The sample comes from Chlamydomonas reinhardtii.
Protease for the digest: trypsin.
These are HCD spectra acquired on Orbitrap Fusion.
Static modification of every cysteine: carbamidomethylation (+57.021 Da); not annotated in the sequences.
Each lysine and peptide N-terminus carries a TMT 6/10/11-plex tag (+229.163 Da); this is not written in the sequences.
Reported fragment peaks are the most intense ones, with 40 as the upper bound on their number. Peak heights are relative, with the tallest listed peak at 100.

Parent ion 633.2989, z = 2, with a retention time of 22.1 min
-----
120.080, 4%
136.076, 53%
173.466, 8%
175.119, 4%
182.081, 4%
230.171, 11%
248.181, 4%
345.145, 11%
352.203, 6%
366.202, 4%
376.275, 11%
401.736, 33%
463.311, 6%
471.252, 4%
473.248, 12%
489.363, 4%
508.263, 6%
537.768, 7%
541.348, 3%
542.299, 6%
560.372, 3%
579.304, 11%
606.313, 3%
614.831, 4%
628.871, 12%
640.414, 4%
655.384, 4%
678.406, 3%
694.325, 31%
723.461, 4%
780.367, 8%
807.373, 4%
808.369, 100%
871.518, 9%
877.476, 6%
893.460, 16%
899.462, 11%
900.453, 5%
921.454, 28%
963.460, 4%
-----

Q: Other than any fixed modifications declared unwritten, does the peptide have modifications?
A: None.

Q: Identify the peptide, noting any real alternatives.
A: DYADNIYY
Confidence: high, 98%

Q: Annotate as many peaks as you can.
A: 136.08 -> immonium Y, 182.08 -> y1, 230.17 -> tag ion, 345.15 -> y2, 508.26 -> b2, 579.30 -> b3, 694.33 -> b4, 808.37 -> b5, 893.46 -> a6, 921.45 -> b6

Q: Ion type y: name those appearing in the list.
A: y1 and y2.

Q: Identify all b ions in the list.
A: b2, b3, b4, b5 and b6.

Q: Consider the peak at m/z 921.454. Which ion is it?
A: At m/z 921.454 the ion is b6, which denotes the first 6 residues (DYADNI), charge 1+.